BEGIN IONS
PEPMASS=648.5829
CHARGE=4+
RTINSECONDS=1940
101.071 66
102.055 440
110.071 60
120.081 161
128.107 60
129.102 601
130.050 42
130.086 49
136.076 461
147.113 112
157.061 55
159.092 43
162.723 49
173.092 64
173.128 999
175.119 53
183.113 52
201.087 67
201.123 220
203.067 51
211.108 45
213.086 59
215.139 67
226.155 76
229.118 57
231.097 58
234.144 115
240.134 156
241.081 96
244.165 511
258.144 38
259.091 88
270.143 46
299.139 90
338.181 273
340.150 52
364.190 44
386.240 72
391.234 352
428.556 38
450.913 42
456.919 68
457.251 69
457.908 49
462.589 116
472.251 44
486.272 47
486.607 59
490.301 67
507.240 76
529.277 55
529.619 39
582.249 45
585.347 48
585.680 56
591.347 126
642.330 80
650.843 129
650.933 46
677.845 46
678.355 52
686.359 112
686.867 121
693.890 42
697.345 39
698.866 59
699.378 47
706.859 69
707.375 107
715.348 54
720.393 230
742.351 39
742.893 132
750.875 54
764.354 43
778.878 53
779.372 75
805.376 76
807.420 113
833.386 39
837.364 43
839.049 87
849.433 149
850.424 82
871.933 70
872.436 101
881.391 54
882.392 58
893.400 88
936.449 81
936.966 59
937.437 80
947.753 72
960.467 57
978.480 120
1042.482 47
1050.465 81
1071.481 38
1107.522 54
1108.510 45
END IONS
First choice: KEKPKSDKTEEIAEEEETVFPK, near certain, 99%
Theoretical neutral mass: 2590.3014 Da
Explained intensity: 41%
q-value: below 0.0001
Protein: Nucleolar RNA helicase 2 (DDX21, Q9NR30)
Taxon: Homo sapiens
Interpreted peaks: 129.102 -> y1-H2O+, 244.165 -> y2+, 102.055 -> immonium E, 391.234 -> y3+, 720.393 -> y6+, 120.081 -> immonium F, 240.134 -> b2-H2O+, 849.433 -> y7+, 742.893 -> b13++, 650.843 -> b11++, 591.347 -> y5+, 978.480 -> y8+, 807.420 -> b14++, 147.113 -> y1+, 707.375 -> b12++, 872.436 -> b15++ M+1, 936.449 -> b16++, 642.330 -> b11-NH3++, 226.155 -> y2-H2O+, 386.240 -> b3+, 871.933 -> b15++, 490.301 -> y4+, 698.866 -> b12-NH3++, 960.467 -> y8-H2O+, 1107.522 -> y9+, 130.086 -> y1-NH3+, 258.144 -> b2+

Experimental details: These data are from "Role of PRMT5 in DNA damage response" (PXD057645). Source species: Homo sapiens. Recorded for this sample: treatment: untreated. Proteins were proteolysed with trypsin. Fragment spectra were generated by HCD and measured on Orbitrap Exploris 240.